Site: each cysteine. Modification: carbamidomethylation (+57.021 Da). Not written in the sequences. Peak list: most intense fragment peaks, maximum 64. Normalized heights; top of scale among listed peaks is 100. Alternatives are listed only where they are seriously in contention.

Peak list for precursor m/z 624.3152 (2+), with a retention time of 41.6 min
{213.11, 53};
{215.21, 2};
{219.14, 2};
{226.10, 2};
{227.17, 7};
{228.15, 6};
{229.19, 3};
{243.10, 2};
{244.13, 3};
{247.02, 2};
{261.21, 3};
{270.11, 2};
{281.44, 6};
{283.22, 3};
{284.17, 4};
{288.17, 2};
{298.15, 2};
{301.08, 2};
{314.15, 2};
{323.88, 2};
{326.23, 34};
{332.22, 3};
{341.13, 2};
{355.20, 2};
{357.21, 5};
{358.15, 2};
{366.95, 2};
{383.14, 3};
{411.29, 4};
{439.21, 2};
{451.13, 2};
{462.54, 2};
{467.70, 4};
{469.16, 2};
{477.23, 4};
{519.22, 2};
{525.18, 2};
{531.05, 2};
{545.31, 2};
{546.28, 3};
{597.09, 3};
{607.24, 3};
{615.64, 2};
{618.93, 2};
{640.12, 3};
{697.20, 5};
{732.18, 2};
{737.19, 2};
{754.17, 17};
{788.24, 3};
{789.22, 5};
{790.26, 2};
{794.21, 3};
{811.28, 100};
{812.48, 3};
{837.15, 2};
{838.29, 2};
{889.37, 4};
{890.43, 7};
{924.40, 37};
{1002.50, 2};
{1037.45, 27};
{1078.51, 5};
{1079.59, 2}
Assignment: GIGMTGWEQIR
Posterior probability: 0.90
Modifications: none
Precursor error: +2.4 ppm
Intensity explained: 3%
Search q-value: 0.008
From protein: Glycine betaine/carnitine/choline transport system permease protein OpuCB (opuCB, O34878)
Residues: 117-127
Neutral mass: 1246.616 Da
Ions assigned: 889.37 [y7]; 788.24 [y6]; 545.31 [y4]; 270.11 [y2-H2O]

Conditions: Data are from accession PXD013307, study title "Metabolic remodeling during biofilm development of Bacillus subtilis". Organism of origin: Bacillus subtilis subsp. subtilis NCIB 3610 = ATCC 6051 = DSM 10. Conditions of this sample: strain: NCIB 3610; material: pellicle biofilm cells; time: 28 h. enzyme=trypsin. The method of fragmentation was HCD. Fragment masses are of low resolution, good to about 0.5 m/z.